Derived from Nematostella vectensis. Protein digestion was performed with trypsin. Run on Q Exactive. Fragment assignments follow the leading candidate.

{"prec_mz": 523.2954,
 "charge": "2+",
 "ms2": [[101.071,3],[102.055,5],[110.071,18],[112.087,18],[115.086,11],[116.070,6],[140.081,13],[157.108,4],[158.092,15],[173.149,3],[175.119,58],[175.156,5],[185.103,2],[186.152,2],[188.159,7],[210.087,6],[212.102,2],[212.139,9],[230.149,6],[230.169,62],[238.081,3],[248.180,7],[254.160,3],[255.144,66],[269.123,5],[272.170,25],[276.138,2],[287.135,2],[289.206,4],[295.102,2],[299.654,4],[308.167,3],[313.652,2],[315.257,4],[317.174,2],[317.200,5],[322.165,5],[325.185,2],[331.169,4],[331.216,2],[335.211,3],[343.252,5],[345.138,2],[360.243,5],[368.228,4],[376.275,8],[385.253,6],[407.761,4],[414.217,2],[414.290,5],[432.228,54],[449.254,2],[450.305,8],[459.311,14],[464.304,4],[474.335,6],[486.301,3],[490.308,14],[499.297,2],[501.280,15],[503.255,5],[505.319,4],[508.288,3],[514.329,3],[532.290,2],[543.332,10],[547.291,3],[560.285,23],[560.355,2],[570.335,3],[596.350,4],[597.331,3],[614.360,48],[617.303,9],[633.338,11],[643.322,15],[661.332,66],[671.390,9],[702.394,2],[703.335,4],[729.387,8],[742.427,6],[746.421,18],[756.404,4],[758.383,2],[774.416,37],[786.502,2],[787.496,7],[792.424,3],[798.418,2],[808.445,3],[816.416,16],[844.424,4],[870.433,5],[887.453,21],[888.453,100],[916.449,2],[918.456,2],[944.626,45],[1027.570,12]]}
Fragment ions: 101.07 -> imm. Q, 112.09 -> imm. R-NH3, 157.11 -> y1-H2O, 158.09 -> y1-NH3, 175.12 -> y1, 230.17 -> whole tag, 254.16 -> y2-H2O, 255.14 -> y2-NH3, 272.17 -> y2, 289.21 -> a1, 317.20 -> b1, 345.14 -> int(DQT), 368.23 -> y3-NH3, 385.25 -> y3, 414.22 -> b2-H2O, 432.23 -> b2, 486.30 -> y4, 532.29 -> a3, 560.29 -> b3, 596.35 -> y5-H2O, 597.33 -> y5-NH3, 614.36 -> y5, 633.34 -> a4, 643.32 -> b4-H2O, 661.33 -> b4, 729.39 -> y6, 746.42 -> a5, 756.40 -> b5-H2O, 774.42 -> b5
Best match: (tmt)-SDQTLPR
How sure: 0.99
Mods: a TMT 6/10/11-plex tag on the N-terminus
Theoretical neutral mass: 1044.5767 Da
Error: -0.4 ppm
Share of listed intensity explained: 52%
Cleavages seen: 6 of 6
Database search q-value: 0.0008
Protein match: Uncharacterized protein (NEMVEDRAFT_v1g213276, A7SJM1)
Location: 546-552